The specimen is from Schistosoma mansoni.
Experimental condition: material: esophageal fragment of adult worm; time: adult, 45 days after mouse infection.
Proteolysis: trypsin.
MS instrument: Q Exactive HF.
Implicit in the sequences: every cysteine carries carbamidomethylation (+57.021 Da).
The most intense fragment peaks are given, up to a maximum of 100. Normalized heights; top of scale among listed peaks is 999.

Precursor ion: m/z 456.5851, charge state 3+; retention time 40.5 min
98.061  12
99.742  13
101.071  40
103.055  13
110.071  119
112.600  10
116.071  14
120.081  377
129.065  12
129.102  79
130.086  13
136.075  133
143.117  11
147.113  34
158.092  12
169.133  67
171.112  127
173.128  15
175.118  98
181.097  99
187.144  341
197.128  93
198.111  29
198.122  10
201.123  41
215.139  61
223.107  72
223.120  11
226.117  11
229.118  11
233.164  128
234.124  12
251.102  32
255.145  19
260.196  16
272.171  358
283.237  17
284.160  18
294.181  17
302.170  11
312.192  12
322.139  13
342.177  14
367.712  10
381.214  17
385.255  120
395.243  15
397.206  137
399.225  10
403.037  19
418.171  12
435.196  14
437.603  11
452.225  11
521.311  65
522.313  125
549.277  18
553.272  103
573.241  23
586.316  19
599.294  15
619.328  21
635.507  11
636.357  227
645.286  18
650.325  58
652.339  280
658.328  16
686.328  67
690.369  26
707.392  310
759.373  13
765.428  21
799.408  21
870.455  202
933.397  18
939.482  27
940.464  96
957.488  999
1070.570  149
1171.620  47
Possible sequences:
#1 VPTISYANHIPR | 99%
Modifications: none; Chemical formula: C62H98N18O17; Backbone bonds with an ion: 10 of 11; Residues the ladder does not order: V1-P2
Ion assignments: 110.071 (Imm-H), 136.075 (Imm-Y), 158.092 (y1-NH3), 169.133 (a2), 173.128 (IS-CO internal), 175.118 (y1), 187.144 (TI-CO internal), 197.128 (b2), 201.123 (IS internal), 215.139 (TI internal), 223.107 (SY-CO internal), 251.102 (SY internal), 255.145 (y2-NH3), 272.171 (y2), 284.160 (TIS-H2O internal), 294.181 (PTI-H2O internal), 302.170 (TIS internal), 312.192 (PTI internal), 322.139 (SYA internal), 385.255 (y3), 399.225 (PTIS internal), 522.313 (y4), 586.316 (y10(2+)), 619.328 (y5-NH3), 636.357 (y5), 690.369 (y6-NH3), 707.392 (y6), 870.455 (y7), 939.482 (y8-H2O), 940.464 (y8-NH3), 957.488 (y8), 1070.570 (y9), 1171.620 (y10)